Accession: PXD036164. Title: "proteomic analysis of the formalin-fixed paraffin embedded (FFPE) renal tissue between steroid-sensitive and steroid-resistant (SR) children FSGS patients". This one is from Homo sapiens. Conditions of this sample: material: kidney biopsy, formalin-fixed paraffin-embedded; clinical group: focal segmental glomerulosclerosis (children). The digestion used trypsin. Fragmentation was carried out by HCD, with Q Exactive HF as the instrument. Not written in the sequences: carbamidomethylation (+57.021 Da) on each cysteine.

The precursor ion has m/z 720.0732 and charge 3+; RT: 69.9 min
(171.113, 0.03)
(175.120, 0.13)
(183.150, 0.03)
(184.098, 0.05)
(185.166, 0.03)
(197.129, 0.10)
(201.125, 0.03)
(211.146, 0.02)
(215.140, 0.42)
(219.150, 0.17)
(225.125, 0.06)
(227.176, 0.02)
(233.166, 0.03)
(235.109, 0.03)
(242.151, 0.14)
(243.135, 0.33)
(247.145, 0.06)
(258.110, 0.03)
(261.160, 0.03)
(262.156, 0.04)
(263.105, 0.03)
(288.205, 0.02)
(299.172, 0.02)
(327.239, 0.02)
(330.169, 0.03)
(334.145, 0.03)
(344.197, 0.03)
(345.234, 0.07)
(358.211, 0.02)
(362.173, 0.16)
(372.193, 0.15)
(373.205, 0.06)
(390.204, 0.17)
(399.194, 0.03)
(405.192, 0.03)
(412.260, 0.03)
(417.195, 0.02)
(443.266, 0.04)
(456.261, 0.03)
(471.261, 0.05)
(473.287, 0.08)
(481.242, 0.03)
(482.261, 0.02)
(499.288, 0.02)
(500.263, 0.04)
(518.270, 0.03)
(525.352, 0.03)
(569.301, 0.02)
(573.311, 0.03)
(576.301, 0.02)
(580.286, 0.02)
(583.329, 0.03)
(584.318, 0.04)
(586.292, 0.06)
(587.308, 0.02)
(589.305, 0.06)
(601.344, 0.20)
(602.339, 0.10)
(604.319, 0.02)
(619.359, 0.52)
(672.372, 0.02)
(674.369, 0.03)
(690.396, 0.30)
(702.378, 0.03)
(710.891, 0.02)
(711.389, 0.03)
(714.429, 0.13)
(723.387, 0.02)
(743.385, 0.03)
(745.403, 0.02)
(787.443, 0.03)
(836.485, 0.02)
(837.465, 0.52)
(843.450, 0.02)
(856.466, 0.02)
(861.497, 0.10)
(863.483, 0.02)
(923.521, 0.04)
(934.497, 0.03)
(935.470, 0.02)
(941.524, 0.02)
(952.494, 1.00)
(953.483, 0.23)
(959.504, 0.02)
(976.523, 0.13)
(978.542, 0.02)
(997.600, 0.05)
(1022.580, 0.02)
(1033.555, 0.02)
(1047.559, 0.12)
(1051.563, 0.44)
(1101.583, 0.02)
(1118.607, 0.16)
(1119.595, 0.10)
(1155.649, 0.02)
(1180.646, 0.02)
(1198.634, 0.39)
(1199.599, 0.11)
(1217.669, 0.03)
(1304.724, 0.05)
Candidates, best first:
1) AAVIGLTK[Succinyl]SVAADFIQQGIR	0.90
PTMs: succinylation on K8
Calculated mass: 2157.1794 Da
Intensity explained: 25%
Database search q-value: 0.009
From protein: Dehydrogenase/reductase SDR family member 6 (BDH2, Q9BUT1)
Neutral mass: 2157.198 Da
Ions assigned: 175.120 y1 | 242.151 b3 | 258.110 int(AAD) | 288.205 y2 | 299.172 int(QGI) | 412.260 b5 | 456.261 y4-NH3 | 471.261 b9(2+) | 473.287 y4 | 583.329 b12-NH3(2+) | 584.318 y5-NH3 | 601.344 y5 | 714.429 y6 | 836.485 b8-H2O | 837.465 b8-NH3 | 843.450 b16(2+) | 861.497 y7 | 923.521 b9-H2O | 941.524 b9 | 959.504 y8-NH3 | 976.523 y8 | 1022.580 b10-H2O | 1047.559 y9 | 1101.583 y10-NH3 | 1118.607 y10 | 1217.669 y11